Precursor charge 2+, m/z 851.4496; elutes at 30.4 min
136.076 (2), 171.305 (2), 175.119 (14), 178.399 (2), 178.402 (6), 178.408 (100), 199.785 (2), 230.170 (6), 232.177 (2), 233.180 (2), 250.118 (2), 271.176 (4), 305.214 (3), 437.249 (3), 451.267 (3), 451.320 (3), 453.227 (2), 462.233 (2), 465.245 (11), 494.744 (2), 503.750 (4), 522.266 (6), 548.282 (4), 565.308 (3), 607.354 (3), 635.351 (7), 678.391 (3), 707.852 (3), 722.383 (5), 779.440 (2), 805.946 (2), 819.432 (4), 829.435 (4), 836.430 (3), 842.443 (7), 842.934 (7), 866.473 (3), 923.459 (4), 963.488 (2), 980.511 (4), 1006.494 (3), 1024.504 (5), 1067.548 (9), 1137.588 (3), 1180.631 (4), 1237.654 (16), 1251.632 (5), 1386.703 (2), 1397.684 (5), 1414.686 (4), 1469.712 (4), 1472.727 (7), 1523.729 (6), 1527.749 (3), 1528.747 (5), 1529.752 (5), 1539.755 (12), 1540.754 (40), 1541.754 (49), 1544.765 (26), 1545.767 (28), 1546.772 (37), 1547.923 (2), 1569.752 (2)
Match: [TMTpro]-C[Carbamidomethyl]GLSNSTLNYLR (secure, 99%)
Calculated monoisotopic mass: 1700.8840 Da; Intensity explained: 29%; Protein: LIM domain-binding protein 1 (LDB1, Q86U70); Taxon: Homo sapiens; Order not fixed by the main ion series: none
Annotation:
175.12 y1
451.27 y3
565.31 y4
678.39 y5
779.44 y6
866.47 y7
980.51 y8
1067.55 y9
1180.63 y10
1237.65 y11
465.25 b1
522.27 b2
635.35 b3
722.38 b4
836.43 b5
923.46 b6
1024.50 b7
1137.59 b8
1251.63 b9
1414.69 b10
271.18 y2-NH3
548.28 y4-NH3
963.49 y8-NH3
1006.49 b7-H2O
437.25 a1
607.35 a3
1386.70 a10
842.44 precursor-H2O(2+)
842.93 precursor-NH3(2+)
136.08 Y immonium
305.21 intact tag

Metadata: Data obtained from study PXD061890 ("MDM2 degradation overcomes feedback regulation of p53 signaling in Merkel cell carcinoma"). organism=Homo sapiens. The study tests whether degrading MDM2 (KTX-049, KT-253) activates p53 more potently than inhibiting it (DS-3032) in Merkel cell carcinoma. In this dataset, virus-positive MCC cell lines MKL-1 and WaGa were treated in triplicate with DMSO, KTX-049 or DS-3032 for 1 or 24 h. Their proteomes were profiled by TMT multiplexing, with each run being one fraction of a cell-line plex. The sample was digested using trypsin. Run on Orbitrap Fusion Lumos, fragmented with HCD.